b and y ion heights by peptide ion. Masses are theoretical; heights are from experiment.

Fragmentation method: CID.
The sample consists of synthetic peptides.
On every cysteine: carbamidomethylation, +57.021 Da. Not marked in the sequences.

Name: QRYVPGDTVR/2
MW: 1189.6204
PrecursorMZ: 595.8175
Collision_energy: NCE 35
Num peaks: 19
175.119 8 y1+
274.187 3 y2+
285.167 7 b2+
322.672 1 y6++
375.235 88 y3+
448.230 3 b3+
459.227 3 b8++
490.262 2 y4+
508.762 2 b9++
531.788 4 y9++
547.283 23 y5+
644.352 39 b5+
701.373 3 b6+
743.405 9 y7+
816.400 100 b7+
906.468 27 y8+
917.448 8 b8+
1016.516 12 b9+
1062.569 2 y9+

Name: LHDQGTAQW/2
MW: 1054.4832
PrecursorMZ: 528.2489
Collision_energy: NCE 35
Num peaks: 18
205.097 39 y1+
251.150 5 b2+
276.132 15 b5++
333.156 14 y2+
362.175 2 b7++
366.177 3 b3+
404.193 11 y3+
426.204 11 b8++
471.707 3 y8++
494.236 10 b4+
505.241 15 y4+
551.257 4 b5+
562.262 5 y5+
652.305 19 b6+
690.321 3 y6+
723.342 30 b7+
805.348 4 y7+
851.401 100 b8+

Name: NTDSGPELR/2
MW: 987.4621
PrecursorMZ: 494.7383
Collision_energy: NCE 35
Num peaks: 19
175.119 16 y1+
216.098 41 b2+
257.653 1 y4++
288.203 11 y2+
329.680 2 y6++
331.125 34 b3+
387.193 2 y7++
417.246 3 y3+
418.157 17 b4+
437.717 20 y8++
475.178 6 b5+
514.298 33 y4+
571.320 32 y5+
572.231 8 b6+
658.352 51 y6+
701.274 6 b7+
773.379 100 y7+
814.358 11 b8+
874.427 1 y8+